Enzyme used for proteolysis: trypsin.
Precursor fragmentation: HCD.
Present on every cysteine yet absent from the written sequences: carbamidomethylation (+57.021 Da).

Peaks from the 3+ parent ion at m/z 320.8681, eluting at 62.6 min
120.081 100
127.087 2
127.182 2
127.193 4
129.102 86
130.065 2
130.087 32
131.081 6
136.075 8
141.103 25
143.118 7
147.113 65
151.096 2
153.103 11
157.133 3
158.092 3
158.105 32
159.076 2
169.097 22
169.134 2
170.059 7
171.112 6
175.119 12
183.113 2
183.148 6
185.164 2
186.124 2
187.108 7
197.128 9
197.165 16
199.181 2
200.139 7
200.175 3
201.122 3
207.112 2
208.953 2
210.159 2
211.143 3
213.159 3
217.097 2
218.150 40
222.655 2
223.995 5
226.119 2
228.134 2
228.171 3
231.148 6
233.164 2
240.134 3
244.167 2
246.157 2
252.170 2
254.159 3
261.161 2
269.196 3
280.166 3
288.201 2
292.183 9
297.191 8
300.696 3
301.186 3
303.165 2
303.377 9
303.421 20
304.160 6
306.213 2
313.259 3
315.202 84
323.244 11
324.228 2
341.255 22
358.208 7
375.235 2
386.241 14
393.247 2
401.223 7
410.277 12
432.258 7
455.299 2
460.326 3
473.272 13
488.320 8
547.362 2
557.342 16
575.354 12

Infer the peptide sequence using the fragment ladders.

The precursor, m/z 320.8681 with charge state 3+, has neutral mass 959.582 Da.

y ladder from the C-terminus, baseline water + proton = 19.018:
y1 147.113: +128.095 = K
y2 218.150: +71.037 = A
y3 315.202: +97.052 = P
y4 386.241: +71.039 = A
y5 473.272: +87.031 = S
Last y -> MH+ (whole peptide): 487.32 = a gap that this step does not resolve

b ladder, starting at 1.007 for a proton, read from the N-terminus:
b2 228.171: +227.164 = a mass that would fit K + V
b3 341.255: +113.084 = L/I
b4 488.320: +147.065 = F
b5 575.354: +87.034 = S

These steps get as far as <227.164>LFSAPAK, leaving the gaps open. I and L are not distinguished.

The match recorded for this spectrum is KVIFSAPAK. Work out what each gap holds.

- KV: calculated 227.163, observed 227.164
Calculated mass 959.580 Da; observed 959.582 Da.

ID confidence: 0.99
Peaks accounted for: immonium F at 120.081 | y1-18 at 129.102 | y1-17 at 130.087 | internal SA-28 at 131.081 | internal AP-28 at 141.103 | y1 at 147.113 | y3(2+) at 158.105 | internal SA at 159.076 | internal AP at 169.097 | internal VI-28 at 185.164 | y2-18 at 200.139 | a2 at 200.175 | y2-17 at 201.122 | b2-18 at 210.159 | b2-17 at 211.143 | internal VI at 213.159 | y2 at 218.150 | y5-18(2+) at 228.134 | b2 at 228.171 | internal IF-28 at 233.164 | internal APA at 240.134 | internal IF at 261.161 | y3-18 at 297.191 | a3 at 313.259 | y3 at 315.202 | b3-18 at 323.244 | b3-17 at 324.228 | b3 at 341.255 | y7-18(2+) at 358.208 | y4 at 386.241 | a4 at 460.326 | y5 at 473.272 | b4 at 488.320 | a5 at 547.362 | b5-18 at 557.342 | b5 at 575.354